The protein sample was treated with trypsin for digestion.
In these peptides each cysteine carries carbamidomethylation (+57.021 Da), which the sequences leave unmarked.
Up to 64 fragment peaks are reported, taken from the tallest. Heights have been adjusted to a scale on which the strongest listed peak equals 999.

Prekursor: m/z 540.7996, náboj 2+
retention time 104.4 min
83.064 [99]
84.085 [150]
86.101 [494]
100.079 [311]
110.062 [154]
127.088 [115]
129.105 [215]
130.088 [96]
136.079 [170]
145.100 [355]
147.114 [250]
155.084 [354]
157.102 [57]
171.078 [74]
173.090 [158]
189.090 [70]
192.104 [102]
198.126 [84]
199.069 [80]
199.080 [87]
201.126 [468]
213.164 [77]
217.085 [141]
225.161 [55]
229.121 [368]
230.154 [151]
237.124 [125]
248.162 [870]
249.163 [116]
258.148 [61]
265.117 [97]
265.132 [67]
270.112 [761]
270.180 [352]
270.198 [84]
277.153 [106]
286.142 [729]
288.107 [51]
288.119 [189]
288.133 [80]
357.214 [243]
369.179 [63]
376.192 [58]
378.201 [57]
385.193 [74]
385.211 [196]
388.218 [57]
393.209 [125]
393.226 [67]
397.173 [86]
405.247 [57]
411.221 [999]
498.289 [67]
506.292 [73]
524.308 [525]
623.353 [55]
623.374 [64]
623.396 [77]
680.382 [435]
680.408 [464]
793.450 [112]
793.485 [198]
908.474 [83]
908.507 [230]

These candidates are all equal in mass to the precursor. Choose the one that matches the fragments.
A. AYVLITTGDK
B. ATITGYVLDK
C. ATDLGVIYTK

C, sequence ATDLGVIYTK.

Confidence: almost certain, 99%
What each peak is: y1 147.114 | y2 248.162 | y3 411.221 | y4 524.308 | y5 623.374 | y6 680.408 | y7 793.485 | y8 908.507 | b2 173.090 | b3 288.119 | y1-NH3 130.088 | y2-H2O 230.154 | y3-H2O 393.209 | y4-H2O 506.292 | b2-H2O 155.084 | b3-H2O 270.112 | a2 145.100 | int YT-CO 237.124 | int YT 265.117 | int LGV 270.180 | int IY 277.153 | int DLG 286.142 | int IYT 378.201 | int DLGV 385.211